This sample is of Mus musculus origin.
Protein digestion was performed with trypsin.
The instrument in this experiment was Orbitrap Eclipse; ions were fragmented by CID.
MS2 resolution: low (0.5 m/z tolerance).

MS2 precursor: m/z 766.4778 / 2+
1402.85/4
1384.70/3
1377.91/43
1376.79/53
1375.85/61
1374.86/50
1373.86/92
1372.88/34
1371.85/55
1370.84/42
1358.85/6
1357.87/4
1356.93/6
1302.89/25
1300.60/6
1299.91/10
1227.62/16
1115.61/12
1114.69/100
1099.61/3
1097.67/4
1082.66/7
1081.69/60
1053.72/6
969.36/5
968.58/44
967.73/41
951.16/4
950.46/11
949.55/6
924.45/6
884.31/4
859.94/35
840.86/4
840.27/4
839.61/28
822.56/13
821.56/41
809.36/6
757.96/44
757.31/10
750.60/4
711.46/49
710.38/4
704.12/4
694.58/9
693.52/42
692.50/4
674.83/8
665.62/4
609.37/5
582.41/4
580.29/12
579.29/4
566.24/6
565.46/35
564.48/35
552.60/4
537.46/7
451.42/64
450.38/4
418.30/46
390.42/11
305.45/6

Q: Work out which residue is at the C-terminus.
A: K = lysine.

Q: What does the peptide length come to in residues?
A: 7 residues.

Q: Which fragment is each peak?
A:
- y1 +K(+304.21), 451.42
- y2 +L, 564.48
- y3 +F, 711.46
- y4 +Q, 839.61
- y5 +Q, 967.73
- y6 +F, 1114.69
- b1 +(+304.21)-L, 418.30
- b2 +F, 565.46
- b3 +Q, 693.52
- b4 +Q, 821.56
- b5 +F, 968.58
- b6 +L, 1081.69
- y5-H2O, 949.55
- y6-NH3, 1097.67
- a1, 390.42
- a2, 537.46
- a3, 665.62
- a6, 1053.72
- precursor-H2O^2, 757.96
- b3 isotope, 694.58
- b6 isotope, 1082.66
- y6 isotope, 1115.61

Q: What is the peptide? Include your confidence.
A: (+304.21)-LFQQFLK(+304.21) (high, 99%)

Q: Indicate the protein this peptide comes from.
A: Rhodopsin kinase GRK1 (Grk1, Q9WVL4), residues 71 to 77.

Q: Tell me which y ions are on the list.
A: y1, y2, y3, y4, y5 and y6.

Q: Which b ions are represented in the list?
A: b1, b2, b3, b4, b5 and b6.